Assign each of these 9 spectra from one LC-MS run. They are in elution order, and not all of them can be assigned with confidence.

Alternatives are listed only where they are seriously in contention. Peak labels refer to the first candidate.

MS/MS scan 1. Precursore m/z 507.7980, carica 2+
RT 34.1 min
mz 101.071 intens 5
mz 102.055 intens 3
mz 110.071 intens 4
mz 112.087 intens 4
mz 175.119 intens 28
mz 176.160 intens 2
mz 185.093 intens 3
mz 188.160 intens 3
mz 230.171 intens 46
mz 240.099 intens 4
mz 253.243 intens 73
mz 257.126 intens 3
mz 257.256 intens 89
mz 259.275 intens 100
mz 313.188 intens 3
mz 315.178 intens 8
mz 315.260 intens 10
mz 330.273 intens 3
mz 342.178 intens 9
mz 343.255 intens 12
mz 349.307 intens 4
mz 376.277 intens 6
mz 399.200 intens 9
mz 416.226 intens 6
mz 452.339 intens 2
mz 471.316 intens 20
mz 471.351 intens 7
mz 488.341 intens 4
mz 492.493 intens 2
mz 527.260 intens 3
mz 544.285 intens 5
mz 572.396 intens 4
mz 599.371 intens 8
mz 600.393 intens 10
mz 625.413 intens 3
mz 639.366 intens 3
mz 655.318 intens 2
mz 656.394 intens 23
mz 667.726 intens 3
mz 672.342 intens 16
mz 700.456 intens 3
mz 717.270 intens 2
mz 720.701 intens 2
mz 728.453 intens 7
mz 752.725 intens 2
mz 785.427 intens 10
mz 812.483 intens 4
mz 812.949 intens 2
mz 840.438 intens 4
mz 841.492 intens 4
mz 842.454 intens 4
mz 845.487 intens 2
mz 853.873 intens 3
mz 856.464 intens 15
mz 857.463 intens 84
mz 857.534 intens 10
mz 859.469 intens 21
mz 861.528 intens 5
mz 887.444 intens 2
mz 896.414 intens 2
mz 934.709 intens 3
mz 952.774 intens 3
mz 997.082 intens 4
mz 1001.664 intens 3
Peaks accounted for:
ion	m/z
y1	175.119
y4	416.226
y5	544.285
y6	672.342
b1	343.255
b2	471.316
b3	599.371
b4	656.394
y3-NH3	342.178
y4-NH3	399.200
y5-NH3	527.260
y6-NH3	655.318
b4-NH3	639.366
a1	315.260
imm Q	101.071
imm R-NH3	112.087
intact tag	230.171
Peptide candidates: {"[+229.1629]-IQQGPSR": "80%"}

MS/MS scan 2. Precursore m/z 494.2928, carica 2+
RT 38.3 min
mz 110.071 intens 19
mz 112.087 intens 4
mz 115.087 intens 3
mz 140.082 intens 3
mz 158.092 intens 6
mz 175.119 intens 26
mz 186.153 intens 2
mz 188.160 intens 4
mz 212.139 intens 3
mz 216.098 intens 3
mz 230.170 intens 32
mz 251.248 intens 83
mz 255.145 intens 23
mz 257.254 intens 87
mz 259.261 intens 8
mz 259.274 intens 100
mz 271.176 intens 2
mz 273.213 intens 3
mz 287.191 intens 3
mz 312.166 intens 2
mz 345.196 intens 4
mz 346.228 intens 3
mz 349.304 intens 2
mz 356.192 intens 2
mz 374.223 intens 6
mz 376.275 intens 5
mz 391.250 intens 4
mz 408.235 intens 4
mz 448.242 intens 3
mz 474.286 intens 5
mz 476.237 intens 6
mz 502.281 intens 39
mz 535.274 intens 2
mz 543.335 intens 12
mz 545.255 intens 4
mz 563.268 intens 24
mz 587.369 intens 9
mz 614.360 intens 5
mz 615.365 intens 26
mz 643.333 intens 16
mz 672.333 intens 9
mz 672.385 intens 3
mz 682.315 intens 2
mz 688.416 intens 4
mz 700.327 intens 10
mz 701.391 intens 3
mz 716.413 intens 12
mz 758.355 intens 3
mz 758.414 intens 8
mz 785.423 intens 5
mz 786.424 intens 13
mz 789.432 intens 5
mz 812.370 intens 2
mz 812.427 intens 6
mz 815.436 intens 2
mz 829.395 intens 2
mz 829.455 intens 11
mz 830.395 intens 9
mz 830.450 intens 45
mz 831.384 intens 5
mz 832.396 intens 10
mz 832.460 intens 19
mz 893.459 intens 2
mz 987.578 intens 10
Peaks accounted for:
ion	m/z
y1	175.119
y5	614.360
y6	701.391
b1	287.191
b2	374.223
b3	502.281
b4	615.365
b5	716.413
y1-NH3	158.092
y2-NH3	255.145
y3-NH3	356.192
a2	346.228
a3	474.286
a4	587.369
a5	688.416
parent	987.578
imm R-NH3	112.087
intact tag	230.170
Peptide candidates: {"[+229.1629]-GSQLTPR": "85%"}

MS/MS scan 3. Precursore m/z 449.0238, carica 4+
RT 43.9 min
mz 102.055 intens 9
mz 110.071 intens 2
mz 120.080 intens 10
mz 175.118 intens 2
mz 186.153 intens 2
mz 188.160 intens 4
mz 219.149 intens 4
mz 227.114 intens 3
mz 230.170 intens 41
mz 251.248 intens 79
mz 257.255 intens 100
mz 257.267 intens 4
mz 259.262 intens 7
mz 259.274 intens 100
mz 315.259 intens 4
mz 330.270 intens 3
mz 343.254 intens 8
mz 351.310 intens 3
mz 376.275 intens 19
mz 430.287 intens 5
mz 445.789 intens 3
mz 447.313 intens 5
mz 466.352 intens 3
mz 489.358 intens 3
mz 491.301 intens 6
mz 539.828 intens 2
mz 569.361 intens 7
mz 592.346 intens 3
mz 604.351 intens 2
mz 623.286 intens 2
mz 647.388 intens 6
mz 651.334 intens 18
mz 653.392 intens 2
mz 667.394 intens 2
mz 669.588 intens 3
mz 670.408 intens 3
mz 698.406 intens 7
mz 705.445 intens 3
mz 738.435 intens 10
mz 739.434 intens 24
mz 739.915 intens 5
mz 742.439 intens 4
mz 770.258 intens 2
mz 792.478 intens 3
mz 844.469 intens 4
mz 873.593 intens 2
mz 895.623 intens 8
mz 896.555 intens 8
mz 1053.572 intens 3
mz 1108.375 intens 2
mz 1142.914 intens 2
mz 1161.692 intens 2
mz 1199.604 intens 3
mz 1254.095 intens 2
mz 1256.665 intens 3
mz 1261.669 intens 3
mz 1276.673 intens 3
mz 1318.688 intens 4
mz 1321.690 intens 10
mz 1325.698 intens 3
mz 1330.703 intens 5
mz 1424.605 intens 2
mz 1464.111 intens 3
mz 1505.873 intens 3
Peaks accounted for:
ion	m/z
y1	376.275
y5^2	539.828
y6^2	604.351
b1	343.254
b2	430.287
b5	844.469
b3-NH3	569.361
b4-NH3	698.406
a1	315.259
imm E	102.055
intact tag	230.170
Peptide candidates: {"[+229.1629]-ISREESEK[+229.1629]K[+229.1629]": "90%"}

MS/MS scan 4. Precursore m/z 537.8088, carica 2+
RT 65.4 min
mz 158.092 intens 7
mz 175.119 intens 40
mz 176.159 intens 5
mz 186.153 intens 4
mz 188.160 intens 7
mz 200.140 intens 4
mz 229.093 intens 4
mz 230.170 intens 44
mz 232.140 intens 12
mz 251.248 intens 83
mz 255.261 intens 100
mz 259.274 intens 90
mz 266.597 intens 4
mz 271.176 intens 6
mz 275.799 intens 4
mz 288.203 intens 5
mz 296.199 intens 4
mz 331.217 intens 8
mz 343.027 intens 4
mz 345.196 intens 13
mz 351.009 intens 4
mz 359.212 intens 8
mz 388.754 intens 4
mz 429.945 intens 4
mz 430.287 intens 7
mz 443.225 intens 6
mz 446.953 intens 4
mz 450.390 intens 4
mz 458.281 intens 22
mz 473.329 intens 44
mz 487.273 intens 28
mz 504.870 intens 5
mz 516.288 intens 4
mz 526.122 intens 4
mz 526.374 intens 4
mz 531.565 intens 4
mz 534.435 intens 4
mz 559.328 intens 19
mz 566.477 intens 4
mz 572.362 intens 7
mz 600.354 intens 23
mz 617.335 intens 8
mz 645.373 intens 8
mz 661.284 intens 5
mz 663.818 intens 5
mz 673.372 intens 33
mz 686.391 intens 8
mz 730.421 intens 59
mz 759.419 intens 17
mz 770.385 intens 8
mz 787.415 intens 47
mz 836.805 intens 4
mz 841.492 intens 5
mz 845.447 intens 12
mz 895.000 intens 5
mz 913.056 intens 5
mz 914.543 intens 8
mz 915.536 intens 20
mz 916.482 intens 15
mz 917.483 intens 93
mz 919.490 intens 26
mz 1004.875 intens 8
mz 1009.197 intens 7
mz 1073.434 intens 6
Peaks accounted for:
ion	m/z
y1	175.119
y2	288.203
y4	516.288
y5	617.335
y6	730.421
b1	345.196
b2	458.281
b3	559.328
b4	673.372
b5	787.415
y1-NH3	158.092
y2-NH3	271.176
b5-NH3	770.385
a2	430.287
a4	645.373
a5	759.419
internal LTNN	443.225
intact tag	230.170
Peptide candidates: {"[+229.1629]-DLTNNIR": "90%"}

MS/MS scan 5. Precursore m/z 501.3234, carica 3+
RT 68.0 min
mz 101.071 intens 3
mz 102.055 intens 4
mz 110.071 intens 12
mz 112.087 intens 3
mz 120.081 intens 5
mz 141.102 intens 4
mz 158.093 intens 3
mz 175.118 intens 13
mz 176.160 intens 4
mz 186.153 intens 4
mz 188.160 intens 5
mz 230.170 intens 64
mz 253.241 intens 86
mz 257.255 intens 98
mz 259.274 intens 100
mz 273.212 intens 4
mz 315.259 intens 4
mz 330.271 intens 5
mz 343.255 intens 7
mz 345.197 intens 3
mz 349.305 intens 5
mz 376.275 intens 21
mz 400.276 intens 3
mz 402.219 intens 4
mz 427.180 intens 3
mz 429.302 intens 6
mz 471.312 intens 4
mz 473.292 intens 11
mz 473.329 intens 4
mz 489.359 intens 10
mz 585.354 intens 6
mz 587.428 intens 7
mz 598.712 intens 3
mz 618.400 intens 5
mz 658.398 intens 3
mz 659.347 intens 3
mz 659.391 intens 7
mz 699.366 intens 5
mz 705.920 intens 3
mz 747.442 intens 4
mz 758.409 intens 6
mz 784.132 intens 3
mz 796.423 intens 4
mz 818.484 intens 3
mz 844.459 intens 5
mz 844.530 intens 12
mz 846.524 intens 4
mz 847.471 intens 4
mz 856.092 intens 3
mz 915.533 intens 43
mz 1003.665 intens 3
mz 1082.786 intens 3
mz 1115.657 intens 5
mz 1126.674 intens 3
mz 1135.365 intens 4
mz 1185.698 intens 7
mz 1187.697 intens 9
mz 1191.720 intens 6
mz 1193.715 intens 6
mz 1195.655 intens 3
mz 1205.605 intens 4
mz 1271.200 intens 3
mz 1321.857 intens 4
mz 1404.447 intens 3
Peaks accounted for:
ion	m/z
y1	376.275
y2	489.359
y3	618.400
y4	747.442
y5	818.484
y6	915.533
b1	587.428
b6	1126.674
imm E	102.055
intact tag	230.170
Peptide candidates: {"[+229.1629]-K[+229.1629]PAEELK[+229.1629]": "90%"}

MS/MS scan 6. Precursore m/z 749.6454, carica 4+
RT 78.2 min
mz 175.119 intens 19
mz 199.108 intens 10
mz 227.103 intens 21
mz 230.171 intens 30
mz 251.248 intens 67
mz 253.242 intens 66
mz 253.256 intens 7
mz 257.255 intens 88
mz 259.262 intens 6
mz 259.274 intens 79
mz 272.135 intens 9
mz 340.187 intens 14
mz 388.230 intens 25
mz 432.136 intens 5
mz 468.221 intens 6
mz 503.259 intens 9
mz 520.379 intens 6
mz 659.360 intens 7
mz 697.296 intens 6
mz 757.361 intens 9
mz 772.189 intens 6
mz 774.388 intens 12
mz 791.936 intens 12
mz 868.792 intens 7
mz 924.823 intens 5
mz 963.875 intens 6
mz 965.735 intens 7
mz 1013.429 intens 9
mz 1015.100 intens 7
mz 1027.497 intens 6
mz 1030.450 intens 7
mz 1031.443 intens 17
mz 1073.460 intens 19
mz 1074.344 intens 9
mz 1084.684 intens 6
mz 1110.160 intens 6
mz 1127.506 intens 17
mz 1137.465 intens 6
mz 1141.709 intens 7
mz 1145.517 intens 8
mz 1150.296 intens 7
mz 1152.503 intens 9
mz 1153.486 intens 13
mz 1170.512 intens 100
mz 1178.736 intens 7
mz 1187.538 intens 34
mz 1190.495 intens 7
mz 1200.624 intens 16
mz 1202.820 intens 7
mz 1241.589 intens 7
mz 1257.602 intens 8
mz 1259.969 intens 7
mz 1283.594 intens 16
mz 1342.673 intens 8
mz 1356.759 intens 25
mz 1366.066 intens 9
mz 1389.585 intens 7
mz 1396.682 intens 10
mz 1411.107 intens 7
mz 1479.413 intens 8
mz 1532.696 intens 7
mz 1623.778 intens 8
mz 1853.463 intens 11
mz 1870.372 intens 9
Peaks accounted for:
ion	m/z
y1	175.119
y3	388.230
y4	503.259
y5	659.360
y6	774.388
y10	1187.538
b10	1356.759
b12^2	791.936
y2-NH3	272.135
y6-NH3	757.361
y9-NH3	1073.460
y10-NH3	1170.512
y11-NH3	1283.594
y12-NH3	1396.682
internal PEI	340.187
internal SNDD	432.136
intact tag	230.171
Peptide candidates: {"[+229.1629]-GGK[+229.1629]PVNSSGNPEILPSNDDRDVNR": "90%"}

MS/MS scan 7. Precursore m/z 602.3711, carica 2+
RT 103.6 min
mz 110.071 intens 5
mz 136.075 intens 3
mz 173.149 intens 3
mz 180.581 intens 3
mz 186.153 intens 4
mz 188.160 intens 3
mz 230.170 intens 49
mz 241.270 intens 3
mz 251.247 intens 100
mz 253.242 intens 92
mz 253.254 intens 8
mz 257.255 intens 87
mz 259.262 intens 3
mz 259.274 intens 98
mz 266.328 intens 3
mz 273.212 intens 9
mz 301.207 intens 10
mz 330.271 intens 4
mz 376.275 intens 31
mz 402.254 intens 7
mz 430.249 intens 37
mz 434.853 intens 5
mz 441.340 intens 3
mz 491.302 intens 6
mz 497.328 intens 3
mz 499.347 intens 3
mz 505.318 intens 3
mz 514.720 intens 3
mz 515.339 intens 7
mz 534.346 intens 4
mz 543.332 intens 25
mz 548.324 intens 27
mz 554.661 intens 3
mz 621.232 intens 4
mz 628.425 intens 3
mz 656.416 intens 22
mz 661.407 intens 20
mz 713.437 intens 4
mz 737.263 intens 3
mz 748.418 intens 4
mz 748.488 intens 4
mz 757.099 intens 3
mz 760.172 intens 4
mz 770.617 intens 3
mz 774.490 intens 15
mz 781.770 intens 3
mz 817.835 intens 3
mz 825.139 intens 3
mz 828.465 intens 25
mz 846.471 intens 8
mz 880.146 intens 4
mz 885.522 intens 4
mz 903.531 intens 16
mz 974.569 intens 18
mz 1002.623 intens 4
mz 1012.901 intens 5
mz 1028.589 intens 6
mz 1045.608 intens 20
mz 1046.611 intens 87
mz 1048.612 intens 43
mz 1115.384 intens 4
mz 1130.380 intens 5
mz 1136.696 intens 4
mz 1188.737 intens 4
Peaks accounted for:
ion	m/z
y1	376.275
y2	491.302
y3	548.324
y4	661.407
y5	774.490
y6	903.531
b1	301.207
b2	430.249
b3	543.332
b4	656.416
b5	713.437
b6	828.465
y6-H2O	885.522
a1	273.212
a2	402.254
a3	515.339
a4	628.425
intact tag	230.170
Peptide candidates: {"[+229.1629]-AELLGDK[+229.1629]": "95%"}

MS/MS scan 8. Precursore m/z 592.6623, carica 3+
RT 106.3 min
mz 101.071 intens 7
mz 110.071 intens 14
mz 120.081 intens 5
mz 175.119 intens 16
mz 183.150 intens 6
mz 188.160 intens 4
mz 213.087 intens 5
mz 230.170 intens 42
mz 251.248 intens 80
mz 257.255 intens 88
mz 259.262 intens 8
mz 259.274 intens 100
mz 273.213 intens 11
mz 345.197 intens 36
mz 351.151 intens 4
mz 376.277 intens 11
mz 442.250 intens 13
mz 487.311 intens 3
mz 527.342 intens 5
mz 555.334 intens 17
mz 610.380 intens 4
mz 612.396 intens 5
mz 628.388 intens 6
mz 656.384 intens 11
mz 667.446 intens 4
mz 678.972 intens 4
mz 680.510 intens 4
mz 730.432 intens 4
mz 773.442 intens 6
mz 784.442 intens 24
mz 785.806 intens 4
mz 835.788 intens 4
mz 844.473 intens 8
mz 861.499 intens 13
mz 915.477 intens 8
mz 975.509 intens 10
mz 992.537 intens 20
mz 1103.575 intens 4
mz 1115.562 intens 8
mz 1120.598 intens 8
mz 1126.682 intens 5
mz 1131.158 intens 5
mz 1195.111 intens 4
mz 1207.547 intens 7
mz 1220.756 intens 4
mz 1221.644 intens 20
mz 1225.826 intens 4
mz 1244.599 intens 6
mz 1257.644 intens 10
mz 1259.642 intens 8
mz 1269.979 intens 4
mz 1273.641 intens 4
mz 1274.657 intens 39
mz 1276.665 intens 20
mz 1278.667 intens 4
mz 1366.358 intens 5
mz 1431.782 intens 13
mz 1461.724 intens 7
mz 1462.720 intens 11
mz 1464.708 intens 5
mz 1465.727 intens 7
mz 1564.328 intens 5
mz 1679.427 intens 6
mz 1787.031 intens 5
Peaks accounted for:
ion	m/z
y1	175.119
y5	861.499
y6	992.537
y7	1120.598
y8	1221.644
y10	1431.782
b1	345.197
b2	442.250
b3	555.334
b4	656.384
b5	784.442
b6	915.477
b8	1115.562
b9	1244.599
y4-NH3	773.442
y5-NH3	844.473
y6-NH3	975.509
y7-NH3	1103.575
a3	527.342
a4	628.388
imm Q	101.071
intact tag	230.170
Peptide candidates: {"[+229.1629]-DPLTQMAEEK[+229.1629]R": "99%"}

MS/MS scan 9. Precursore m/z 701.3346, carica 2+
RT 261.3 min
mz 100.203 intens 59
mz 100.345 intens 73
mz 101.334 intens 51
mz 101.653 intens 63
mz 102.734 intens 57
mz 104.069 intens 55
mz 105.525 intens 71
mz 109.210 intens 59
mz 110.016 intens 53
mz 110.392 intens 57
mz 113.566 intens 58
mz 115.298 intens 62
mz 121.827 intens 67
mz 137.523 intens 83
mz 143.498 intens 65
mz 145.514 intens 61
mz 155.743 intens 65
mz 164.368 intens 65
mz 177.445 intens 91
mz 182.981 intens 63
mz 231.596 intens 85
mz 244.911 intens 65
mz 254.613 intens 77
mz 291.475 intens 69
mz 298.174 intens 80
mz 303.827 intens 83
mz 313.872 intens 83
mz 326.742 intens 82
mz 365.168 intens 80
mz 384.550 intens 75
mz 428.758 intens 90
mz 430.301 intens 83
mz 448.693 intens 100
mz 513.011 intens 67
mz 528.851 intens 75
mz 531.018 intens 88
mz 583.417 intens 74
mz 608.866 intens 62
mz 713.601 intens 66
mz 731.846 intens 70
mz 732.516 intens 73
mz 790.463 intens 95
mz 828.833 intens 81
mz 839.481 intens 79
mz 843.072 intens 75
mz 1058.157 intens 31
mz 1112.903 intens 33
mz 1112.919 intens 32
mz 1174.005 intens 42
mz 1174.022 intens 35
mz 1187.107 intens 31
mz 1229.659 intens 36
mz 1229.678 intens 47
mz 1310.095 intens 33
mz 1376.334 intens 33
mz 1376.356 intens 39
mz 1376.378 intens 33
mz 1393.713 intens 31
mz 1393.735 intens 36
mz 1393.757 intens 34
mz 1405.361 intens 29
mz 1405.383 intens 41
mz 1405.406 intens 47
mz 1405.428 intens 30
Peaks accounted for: none
Peptide candidates: not identified

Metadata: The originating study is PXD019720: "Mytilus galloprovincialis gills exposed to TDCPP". Organism: Mytilus galloprovincialis. Experimental condition: run type: fraction series; material: gills; mixed conditions: control, solvent control (acetone) and TDCPP 10 µg/L at 7 and 28 days; extract: high pH reversed-phase peptide fraction; fraction: fraction 4. Protease used: trypsin. Instrument | LTQ Orbitrap Elite.